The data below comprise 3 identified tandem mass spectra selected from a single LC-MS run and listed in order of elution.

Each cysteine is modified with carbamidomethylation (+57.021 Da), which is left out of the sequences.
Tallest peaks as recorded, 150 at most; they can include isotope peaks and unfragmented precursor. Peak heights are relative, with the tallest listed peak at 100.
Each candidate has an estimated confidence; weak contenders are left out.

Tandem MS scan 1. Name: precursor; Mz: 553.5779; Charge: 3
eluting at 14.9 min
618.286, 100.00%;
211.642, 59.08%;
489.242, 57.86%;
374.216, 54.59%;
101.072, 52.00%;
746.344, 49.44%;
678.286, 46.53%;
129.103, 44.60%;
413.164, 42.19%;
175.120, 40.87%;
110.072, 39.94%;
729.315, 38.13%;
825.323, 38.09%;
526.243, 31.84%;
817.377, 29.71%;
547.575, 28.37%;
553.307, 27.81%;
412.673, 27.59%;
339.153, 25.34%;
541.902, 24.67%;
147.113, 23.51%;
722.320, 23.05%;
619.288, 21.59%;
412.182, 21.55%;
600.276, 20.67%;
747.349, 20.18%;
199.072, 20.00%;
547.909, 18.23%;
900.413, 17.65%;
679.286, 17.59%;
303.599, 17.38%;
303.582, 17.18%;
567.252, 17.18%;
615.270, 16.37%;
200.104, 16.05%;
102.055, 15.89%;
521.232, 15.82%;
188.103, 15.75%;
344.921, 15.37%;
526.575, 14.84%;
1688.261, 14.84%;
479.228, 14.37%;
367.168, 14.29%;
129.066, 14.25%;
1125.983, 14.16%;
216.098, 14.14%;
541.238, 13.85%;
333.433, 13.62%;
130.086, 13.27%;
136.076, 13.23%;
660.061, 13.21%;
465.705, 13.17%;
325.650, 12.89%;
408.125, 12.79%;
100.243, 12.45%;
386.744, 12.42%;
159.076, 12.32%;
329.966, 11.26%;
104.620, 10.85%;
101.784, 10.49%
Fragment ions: [(175.12, "y1 +R"), (374.22, "y3 +AQ"), (489.24, "y4 +D"), (618.29, "y5 +E"), (746.34, "y6 +Q"), (817.38, "y7 +A"), (615.27, "y10 2+ +HQM[+15.9949]"), (722.32, "y12 2+ +VN[+0.9840]"), (216.10, "b2 +QS"), (567.25, "b5 +VN[+0.9840]H"), (600.28, "y5-H2O"), (729.32, "y6-NH3"), (900.41, "y8-CH4SO"), (199.07, "b2-NH3"), (412.18, "b4-H2O"), (413.16, "b4-NH3"), (678.29, "b6-NH3"), (339.15, "b6-H2O 2+"), (825.32, "b7-NH3"), (412.67, "b7-H2O 2+"), (101.07, "a1"), (188.10, "a2"), (547.58, "prec-H2O 3+"), (200.10, "internal AQ"), (102.06, "imm. E"), (110.07, "imm. H"), (547.91, "prec-H2O 3+ isotope"), (619.29, "y5 isotope"), (679.29, "b6-NH3 isotope"), (747.35, "y6 isotope")]
First choice: QSVN[+0.9840]HQM[+15.9949]AQEDAQR
Confidence in the match: 0.95
Alternatives: none close
Precursor mass error: +0.3 ppm; Species: Mus musculus; Neutral mass: 1657.712 Da

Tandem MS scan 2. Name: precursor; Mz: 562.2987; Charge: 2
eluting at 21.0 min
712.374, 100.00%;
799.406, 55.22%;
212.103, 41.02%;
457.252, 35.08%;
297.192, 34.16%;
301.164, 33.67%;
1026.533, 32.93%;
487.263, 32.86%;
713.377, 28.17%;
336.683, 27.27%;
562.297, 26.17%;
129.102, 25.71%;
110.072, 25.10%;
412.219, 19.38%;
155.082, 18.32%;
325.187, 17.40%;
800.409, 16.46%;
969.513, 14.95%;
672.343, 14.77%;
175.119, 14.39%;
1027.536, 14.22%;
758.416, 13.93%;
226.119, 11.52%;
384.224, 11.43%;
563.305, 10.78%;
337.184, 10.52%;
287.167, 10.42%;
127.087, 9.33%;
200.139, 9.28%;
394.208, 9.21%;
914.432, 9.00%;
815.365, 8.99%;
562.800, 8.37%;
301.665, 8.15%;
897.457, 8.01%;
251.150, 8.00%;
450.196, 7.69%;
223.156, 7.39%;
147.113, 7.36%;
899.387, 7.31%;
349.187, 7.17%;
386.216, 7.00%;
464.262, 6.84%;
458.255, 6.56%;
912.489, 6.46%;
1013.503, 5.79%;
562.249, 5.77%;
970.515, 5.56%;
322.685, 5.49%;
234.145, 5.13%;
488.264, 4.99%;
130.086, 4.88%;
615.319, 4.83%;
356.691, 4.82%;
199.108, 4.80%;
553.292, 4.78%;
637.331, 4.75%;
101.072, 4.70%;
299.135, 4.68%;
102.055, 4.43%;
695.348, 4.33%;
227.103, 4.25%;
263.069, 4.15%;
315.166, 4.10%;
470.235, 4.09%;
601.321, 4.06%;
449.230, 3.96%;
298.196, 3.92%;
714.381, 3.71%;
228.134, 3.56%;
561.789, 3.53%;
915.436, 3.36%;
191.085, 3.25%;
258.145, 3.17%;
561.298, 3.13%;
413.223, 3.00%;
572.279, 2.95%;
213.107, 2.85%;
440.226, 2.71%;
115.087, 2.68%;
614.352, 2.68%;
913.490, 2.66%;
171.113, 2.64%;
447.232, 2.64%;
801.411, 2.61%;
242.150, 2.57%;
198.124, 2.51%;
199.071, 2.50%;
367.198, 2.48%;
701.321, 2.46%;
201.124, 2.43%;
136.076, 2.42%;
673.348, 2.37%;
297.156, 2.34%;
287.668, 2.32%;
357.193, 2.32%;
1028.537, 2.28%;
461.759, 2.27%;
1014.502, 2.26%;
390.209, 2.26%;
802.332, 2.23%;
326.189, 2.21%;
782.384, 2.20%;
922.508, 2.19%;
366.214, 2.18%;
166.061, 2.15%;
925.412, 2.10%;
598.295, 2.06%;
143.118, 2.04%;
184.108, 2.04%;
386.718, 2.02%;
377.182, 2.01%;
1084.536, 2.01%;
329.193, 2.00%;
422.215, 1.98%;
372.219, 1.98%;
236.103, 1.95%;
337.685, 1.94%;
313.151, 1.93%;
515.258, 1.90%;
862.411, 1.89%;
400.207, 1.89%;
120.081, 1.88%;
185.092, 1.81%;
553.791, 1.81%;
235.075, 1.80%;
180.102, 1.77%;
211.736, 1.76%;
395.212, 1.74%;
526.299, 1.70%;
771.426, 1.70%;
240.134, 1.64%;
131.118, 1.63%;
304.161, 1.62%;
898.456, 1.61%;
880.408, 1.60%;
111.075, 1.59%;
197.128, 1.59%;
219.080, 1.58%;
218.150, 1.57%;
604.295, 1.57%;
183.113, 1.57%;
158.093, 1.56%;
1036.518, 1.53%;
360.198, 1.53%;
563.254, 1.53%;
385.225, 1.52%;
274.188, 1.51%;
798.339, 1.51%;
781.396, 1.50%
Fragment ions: [(175.12, "y1 +R"), (390.21, "y3 +SQ"), (487.26, "y4 +P"), (615.32, "y5 +Q"), (712.37, "y6 +P"), (356.69, "y6 2+"), (799.41, "y7 +S"), (400.21, "y7 2+"), (912.49, "y8 +L"), (969.51, "y9 +G"), (1026.53, "y10 +G"), (155.08, "b2 +PG"), (212.10, "b3 +G"), (325.19, "b4 +L"), (412.22, "b5 +S"), (637.33, "b7 +PQ"), (158.09, "y1-NH3"), (470.24, "y4-NH3"), (598.30, "y5-NH3"), (695.35, "y6-NH3"), (781.40, "y7-H2O"), (782.38, "y7-NH3"), (394.21, "b5-H2O"), (127.09, "a2"), (184.11, "a3"), (297.19, "a4"), (384.22, "a5"), (553.29, "prec-H2O 2+"), (562.30, "prec 2+"), (143.12, "internal GL-CO"), (171.11, "internal GL"), (183.11, "internal LS-H2O"), (185.09, "internal SP"), (198.12, "internal PQ-CO"), (201.12, "internal LS"), (226.12, "internal PQ"), (228.13, "internal GGL"), (240.13, "internal GLS-H2O"), (258.15, "internal GLS"), (313.15, "internal SPQ"), (315.17, "internal GGLS"), (101.07, "imm. Q"), (213.11, "b3 isotope"), (298.20, "a4 isotope"), (326.19, "b4 isotope"), (357.19, "y6 2+ isotope"), (385.23, "a5 isotope"), (395.21, "b5-H2O isotope"), (413.22, "b5 isotope"), (488.26, "y4 isotope"), (553.79, "prec-H2O 2+ isotope"), (562.80, "prec 2+ isotope"), (563.31, "prec 2+ 2nd isotope"), (713.38, "y6 isotope"), (714.38, "y6 2nd isotope"), (800.41, "y7 isotope"), (801.41, "y7 2nd isotope"), (913.49, "y8 isotope"), (970.52, "y9 isotope"), (1027.54, "y10 isotope"), (1028.54, "y10 2nd isotope")]
First choice: PGGLSPQPSQR
Confidence in the match: 0.99
Alternatives: none close
Precursor mass error: +4.2 ppm; Species: Mus musculus; Neutral mass: 1122.583 Da

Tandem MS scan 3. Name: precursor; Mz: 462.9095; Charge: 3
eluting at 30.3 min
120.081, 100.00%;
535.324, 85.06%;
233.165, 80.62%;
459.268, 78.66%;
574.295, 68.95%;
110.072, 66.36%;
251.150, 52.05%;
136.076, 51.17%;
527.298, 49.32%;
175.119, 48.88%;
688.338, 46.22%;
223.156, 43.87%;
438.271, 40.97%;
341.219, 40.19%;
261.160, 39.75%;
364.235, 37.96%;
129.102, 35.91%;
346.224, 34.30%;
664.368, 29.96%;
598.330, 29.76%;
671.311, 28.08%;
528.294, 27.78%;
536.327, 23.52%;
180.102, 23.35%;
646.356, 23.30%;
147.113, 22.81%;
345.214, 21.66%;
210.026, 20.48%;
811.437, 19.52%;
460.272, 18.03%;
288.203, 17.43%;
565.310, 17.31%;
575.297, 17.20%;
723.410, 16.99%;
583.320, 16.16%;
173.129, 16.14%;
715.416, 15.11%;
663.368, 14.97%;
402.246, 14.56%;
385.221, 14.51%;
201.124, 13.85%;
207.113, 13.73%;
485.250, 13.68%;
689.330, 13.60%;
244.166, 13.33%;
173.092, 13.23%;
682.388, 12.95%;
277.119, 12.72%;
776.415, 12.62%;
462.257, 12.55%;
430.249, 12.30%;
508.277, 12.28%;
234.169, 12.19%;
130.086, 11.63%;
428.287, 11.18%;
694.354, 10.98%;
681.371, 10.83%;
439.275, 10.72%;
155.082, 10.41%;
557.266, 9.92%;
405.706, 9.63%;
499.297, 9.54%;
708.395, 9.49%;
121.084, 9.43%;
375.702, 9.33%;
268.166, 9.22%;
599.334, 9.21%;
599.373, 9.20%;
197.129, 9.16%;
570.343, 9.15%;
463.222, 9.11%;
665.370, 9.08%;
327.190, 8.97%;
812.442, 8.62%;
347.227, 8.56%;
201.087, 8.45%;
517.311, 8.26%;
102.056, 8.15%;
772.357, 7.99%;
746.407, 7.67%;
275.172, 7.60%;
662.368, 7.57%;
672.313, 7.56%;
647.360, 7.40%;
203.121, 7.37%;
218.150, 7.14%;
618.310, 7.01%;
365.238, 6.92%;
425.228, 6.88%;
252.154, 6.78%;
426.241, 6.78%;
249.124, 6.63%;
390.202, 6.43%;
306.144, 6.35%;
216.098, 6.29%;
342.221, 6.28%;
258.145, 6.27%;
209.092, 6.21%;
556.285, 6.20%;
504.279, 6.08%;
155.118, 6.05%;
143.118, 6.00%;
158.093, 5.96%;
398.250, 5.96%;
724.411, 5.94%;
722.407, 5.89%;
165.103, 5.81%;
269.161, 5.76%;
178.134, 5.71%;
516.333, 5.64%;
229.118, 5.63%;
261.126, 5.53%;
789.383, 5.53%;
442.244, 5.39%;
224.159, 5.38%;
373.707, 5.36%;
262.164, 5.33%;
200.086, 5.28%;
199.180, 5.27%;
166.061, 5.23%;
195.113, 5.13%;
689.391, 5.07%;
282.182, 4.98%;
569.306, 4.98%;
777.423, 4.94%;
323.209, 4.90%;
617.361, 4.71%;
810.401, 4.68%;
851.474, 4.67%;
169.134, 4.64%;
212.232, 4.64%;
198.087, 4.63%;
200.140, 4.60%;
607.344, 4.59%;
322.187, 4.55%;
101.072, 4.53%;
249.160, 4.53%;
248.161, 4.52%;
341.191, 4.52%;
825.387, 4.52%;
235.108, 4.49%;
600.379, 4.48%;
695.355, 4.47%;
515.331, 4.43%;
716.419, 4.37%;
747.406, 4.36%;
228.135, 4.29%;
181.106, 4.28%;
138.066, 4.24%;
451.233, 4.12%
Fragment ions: [(175.12, "y1 +R"), (288.20, "y2 +I"), (402.25, "y3 +N"), (459.27, "y4 +G"), (574.30, "y5 +N[+0.9840]"), (688.34, "y6 +N"), (789.38, "y7 +T"), (251.15, "b2 +HI"), (364.24, "b3 +L"), (527.30, "b4 +Y"), (598.33, "b5 +A"), (158.09, "y1-NH3"), (385.22, "y3-NH3"), (442.24, "y4-NH3"), (557.27, "y5-NH3"), (671.31, "y6-NH3"), (772.36, "y7-NH3"), (346.22, "b3-H2O"), (681.37, "b6-H2O"), (341.19, "b6-H2O 2+"), (223.16, "a2"), (570.34, "a5"), (110.07, "imm. H"), (136.08, "imm. Y"), (224.16, "a2 isotope"), (252.15, "b2 isotope"), (347.23, "b3-H2O isotope"), (365.24, "b3 isotope"), (460.27, "y4 isotope"), (575.30, "y5 isotope"), (599.33, "b5 isotope"), (672.31, "y6-NH3 isotope")]
First choice: HILYATNN[+0.9840]GNIR
Confidence in the match: 0.99
Alternatives: none close
Precursor mass error: +1.1 ppm; Species: Mus musculus; Neutral mass: 1385.707 Da

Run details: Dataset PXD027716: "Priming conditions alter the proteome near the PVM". Taxonomy: Mus musculus. The study maps proteins near the Toxoplasma gondii parasitophorous vacuole membrane in infected mouse bone marrow-derived dendritic cells primed in different ways (unprimed, Pam3CSK4, IFN gamma, IFN gamma plus Pam3CSK4). Vacuole membrane regions or GBP2-positive vacuole regions were photo-biotinylated by AutoSTOMP, enriched and identified by label-free proteomics. Only one run is deposited here. Methanol-fixed infected cells (2 h post-infection) stained for GBP2 and T. gondii; AutoSTOMP 2-photon photo-biotinylation of target regions; urea/SDS lysis, streptavidin bead enrichment, SDS elution, trypsin digestion; label-free LC-MS/MS on Q Exactive HF. Conditions of this sample: strain: T. gondii ME49 expressing GFP and luciferase; material: bone marrow-derived dendritic cells; treatment: Toxoplasma gondii infection; time: 2 h post-infection. Proteolysis was carried out with trypsin. Precursors were fragmented using HCD; instrument: Q Exactive HF.